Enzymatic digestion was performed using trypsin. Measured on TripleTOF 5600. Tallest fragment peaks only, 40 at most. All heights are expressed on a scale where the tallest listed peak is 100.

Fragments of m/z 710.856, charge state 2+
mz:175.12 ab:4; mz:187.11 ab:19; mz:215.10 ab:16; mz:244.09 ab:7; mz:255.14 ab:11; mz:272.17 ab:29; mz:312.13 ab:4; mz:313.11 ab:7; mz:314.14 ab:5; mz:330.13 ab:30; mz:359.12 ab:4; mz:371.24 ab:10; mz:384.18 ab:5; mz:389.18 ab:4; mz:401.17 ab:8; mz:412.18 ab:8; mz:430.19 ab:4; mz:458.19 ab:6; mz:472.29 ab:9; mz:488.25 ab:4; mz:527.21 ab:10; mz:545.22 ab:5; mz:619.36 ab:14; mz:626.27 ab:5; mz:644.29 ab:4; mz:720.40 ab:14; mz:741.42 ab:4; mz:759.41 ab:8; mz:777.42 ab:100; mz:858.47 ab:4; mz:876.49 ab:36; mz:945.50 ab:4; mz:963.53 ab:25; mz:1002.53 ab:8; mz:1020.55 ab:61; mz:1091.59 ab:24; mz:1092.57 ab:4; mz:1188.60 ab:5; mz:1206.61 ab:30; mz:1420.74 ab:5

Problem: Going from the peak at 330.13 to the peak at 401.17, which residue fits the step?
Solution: The interval measures 71.04 and matches alanine (A), residue mass 71.04.

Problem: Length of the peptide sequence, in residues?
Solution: Residue count: 14.

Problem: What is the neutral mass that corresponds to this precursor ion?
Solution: Subtract 1.00728 from the m/z and multiply the result by 2: 1419.697 Da.

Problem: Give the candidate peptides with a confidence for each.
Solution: DVDAGSVGTFTVPR
Certainty: 99%

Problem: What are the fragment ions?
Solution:
ion	m/z
y1	175.12
a2	187.11
b2	215.10
y2-NH3	255.14
y2	272.17
b3	330.13
y3	371.24
b4	401.17
b5	458.19
y4	472.29
b6-H2O	527.21
b6	545.22
y5	619.36
b7-H2O	626.27
b7	644.29
y6	720.40
y7-H2O	759.41
y7	777.42
y8-H2O	858.47
y8	876.49
y9-H2O	945.50
y9	963.53
y10-H2O	1002.53
y10	1020.55
y11	1091.59
y12-H2O	1188.60
y12	1206.61